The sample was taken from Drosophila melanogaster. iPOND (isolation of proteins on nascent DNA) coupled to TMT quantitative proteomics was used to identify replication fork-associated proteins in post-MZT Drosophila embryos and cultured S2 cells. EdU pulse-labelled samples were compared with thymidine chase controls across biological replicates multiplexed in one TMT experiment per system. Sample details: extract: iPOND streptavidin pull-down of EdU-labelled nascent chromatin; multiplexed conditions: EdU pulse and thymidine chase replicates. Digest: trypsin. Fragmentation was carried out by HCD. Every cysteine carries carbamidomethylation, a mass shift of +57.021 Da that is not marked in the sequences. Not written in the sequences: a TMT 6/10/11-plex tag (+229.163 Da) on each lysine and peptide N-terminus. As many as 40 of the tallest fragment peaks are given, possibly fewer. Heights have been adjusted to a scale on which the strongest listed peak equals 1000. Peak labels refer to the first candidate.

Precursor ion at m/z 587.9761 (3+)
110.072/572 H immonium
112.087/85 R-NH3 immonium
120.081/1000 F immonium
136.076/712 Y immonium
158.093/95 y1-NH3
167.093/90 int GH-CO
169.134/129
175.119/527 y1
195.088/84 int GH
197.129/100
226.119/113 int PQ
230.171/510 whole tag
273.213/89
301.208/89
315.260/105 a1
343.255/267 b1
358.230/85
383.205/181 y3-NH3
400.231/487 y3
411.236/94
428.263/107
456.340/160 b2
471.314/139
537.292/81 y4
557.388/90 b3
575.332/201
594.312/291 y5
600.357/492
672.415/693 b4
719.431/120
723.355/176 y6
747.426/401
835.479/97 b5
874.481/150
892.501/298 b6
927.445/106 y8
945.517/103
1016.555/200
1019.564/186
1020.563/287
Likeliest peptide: ILTDYGFEGHPQR
Estimated confidence: 99%
Alternative assignments: none in contention
Formula: C77[13C]4H121N20[15N]O23
Precursor mass error: +0.9 ppm
Bonds covered: 11 of 12
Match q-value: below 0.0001
Measured neutral mass: 1760.906 Da
Order taken from the database: P11-Q12